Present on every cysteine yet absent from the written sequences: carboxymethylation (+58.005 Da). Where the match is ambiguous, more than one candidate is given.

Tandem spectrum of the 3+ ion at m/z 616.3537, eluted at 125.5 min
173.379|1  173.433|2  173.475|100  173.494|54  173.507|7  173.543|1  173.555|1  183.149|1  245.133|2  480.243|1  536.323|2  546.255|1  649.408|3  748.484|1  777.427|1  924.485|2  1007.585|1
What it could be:
- LMVTGAAPVSATVLTFLR (prob. 0.90)
Modified residues: none; Calculated mass: 1846.0386 Da; Share of listed intensity explained: 5%; Cleavages seen: 5 of 17
Ion assignments: 245.133 [b2], 536.323 [y4], 649.408 [y5], 748.484 [y6], 1007.585 [y9]

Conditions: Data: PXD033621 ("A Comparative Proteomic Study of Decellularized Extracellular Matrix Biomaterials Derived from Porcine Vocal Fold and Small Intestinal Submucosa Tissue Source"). This one is from Sus scrofa. The study compares the proteomes of decellularized extracellular matrix (dECM) biomaterials from two porcine tissue sources. Native vocal fold tissue, vocal fold dECM, and a commercial small intestinal submucosa dECM were each analysed in six runs. Recorded for this sample: material: vocal fold; treatment: decellularized. Protease: trypsin. Acquisition was done on Orbitrap Fusion.